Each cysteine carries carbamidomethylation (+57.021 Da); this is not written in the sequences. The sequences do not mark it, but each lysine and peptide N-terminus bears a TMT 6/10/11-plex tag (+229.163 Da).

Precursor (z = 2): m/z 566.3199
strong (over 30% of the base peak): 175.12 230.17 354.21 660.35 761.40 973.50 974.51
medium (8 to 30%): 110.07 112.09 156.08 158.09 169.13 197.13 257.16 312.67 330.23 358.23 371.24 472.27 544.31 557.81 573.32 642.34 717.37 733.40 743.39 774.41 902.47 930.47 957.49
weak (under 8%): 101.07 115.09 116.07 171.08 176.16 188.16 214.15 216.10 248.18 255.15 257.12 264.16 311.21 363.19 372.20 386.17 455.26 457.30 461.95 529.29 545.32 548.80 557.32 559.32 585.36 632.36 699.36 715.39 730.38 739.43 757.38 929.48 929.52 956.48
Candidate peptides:
  QNTSTPVR 0.99
Modified residues: only the fixed ones
Formula: C44[13C]4H83N14[15N]O16
Calculated mass: 1130.6247 Da
Precursor error: +0.5 ppm
Intensity explained: 61%
Bonds covered: 6 of 7
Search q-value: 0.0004
Organism: Homo sapiens
Measured neutral mass: 1130.625 Da
Stretches of unproven order: P6-V7
Peak annotations: 101.07 is immonium Q, 112.09 is immonium R-NH3, 158.09 is y1-NH3, 169.13 is PV-CO internal, 175.12 is y1, 197.13 is PV internal, 216.10 is NT internal, 230.17 is tag ion, 257.16 is y2-NH3, 330.23 is a1, 354.21 is y3-NH3, 358.23 is b1, 371.24 is y3, 455.26 is y4-NH3, 472.27 is b2, 545.32 is a3, 557.32 is precursor-H2O++, 557.81 is precursor-NH3++, 559.32 is y5, 573.32 is b3, 632.36 is a4, 642.34 is b4-H2O, 660.35 is b4, 733.40 is a5, 743.39 is b5-H2O, 757.38 is y7-NH3, 761.40 is b5, 774.41 is y7

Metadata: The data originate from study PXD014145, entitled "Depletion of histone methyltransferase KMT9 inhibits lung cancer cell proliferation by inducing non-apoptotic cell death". The sample was obtained from Homo sapiens. The study asks what the histone methyltransferase KMT9 does in lung cancer cells. A549 lung adenocarcinoma cells were transfected with control siRNA or siRNA against KMT9alpha (4 replicates each), and proteomes were compared by TMT multiplexing alongside RNA-Seq and functional assays. Experimental condition: strain: A549; material: cells; time: 3 days after transfection; medium: DMEM with 10% fetal calf serum; mixed conditions: siControl and siKMT9alpha knock-down, 4 replicates each. The enzyme used for digestion was trypsin. Data were collected with HCD fragmentation on Q Exactive.